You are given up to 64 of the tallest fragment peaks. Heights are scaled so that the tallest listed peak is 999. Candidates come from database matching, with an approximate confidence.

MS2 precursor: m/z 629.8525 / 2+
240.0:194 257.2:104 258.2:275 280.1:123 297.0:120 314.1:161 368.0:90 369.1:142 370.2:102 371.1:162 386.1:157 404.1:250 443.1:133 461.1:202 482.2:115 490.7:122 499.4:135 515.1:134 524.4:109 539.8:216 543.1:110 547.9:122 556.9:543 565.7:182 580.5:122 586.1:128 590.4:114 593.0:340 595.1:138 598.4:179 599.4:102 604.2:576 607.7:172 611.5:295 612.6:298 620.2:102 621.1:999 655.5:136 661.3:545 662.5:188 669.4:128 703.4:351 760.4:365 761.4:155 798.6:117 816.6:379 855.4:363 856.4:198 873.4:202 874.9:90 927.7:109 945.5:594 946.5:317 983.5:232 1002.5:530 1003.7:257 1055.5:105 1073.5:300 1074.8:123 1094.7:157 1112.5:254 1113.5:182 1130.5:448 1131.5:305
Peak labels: none made
Leading candidate: unassigned

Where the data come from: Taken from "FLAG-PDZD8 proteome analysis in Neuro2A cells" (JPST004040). The specimen is from Mus musculus. Recorded for this sample: strain: Neuro2A; material: cells; extract: anti-FLAG immunoprecipitate, SDS-PAGE gel. Peptides were generated by digestion with trypsin. Which instrument and fragmentation? LTQ Orbitrap and CID. Expect fragment mass errors of up to 0.5 m/z.